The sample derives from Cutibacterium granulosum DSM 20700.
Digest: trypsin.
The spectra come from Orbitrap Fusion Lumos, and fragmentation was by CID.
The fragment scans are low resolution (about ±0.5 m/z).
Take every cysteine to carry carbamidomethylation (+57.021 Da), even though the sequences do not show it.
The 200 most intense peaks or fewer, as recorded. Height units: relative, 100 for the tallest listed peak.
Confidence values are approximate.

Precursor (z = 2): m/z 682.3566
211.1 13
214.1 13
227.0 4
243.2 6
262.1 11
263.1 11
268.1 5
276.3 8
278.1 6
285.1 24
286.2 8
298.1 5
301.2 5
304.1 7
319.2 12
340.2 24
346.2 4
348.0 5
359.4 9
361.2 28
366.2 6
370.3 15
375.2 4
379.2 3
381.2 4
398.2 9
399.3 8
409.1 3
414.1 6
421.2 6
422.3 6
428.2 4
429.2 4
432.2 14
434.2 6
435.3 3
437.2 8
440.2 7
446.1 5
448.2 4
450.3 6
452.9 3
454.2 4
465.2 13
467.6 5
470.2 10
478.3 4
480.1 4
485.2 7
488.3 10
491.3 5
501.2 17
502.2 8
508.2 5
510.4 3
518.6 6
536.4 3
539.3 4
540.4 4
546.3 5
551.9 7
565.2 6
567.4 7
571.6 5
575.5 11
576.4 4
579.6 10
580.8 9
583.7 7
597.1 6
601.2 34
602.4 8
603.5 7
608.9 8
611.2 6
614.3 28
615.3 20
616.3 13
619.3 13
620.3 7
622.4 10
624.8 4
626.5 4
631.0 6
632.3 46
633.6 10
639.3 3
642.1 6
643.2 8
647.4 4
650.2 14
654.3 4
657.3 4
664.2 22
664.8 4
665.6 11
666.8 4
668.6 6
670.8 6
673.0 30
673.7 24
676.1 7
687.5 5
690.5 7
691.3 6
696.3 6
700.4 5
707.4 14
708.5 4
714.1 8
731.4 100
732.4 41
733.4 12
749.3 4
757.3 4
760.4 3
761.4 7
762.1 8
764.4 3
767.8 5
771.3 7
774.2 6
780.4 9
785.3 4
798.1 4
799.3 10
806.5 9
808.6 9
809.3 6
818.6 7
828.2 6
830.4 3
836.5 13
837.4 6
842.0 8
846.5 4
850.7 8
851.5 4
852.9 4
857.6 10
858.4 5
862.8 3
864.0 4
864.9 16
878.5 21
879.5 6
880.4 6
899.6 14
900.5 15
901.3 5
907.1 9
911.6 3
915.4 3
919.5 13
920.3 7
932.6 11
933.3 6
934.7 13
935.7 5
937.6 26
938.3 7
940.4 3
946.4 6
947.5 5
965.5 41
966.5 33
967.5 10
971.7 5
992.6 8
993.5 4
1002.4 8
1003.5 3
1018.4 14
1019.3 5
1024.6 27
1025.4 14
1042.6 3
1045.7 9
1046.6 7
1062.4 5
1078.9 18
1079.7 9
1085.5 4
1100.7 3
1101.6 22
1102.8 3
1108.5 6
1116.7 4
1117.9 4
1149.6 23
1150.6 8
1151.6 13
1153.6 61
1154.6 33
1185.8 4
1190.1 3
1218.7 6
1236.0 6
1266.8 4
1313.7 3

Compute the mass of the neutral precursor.
First m/z − 1.00728, then × 2: 1362.699 Da.

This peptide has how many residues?
12 residues.

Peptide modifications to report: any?
No, nothing to report.

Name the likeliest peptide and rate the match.
PLESTEQFLATK, probability 99%

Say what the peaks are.
| m/z | ion |
|---|---|
| 211.1 | b2 |
| 319.2 | y3 |
| 340.2 | b3 |
| 432.2 | y4 |
| 639.3 | b6-H2O |
| 657.3 | b6 |
| 707.4 | y6 |
| 708.5 | y6 iso1 |
| 785.3 | b7 |
| 836.5 | y7 |
| 837.4 | y7 iso1 |
| 915.4 | b8-NH3 |
| 919.5 | y8-H2O |
| 920.3 | y8-H2O iso1 |
| 932.6 | b8 |
| 937.6 | y8 |
| 1024.6 | y9 |
| 1025.4 | y9 iso1 |
| 1045.7 | b9 |
| 1116.7 | b10 |
| 1117.9 | b10 iso1 |
| 1153.6 | y10 |
| 1154.6 | y10 iso1 |
| 1266.8 | y11 |

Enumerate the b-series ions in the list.
b2, b3, b6, b7, b8, b9 and b10.

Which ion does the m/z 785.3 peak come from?
That's b7 at m/z 785.3, in other words the first 7 residues (PLESTEQ), charge 1+.

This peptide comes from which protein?
2-oxoglutarate oxidoreductase, alpha subunit (H641_09260, U1GA51), residues 183 to 194 (not unique: other genes encoding it, 1).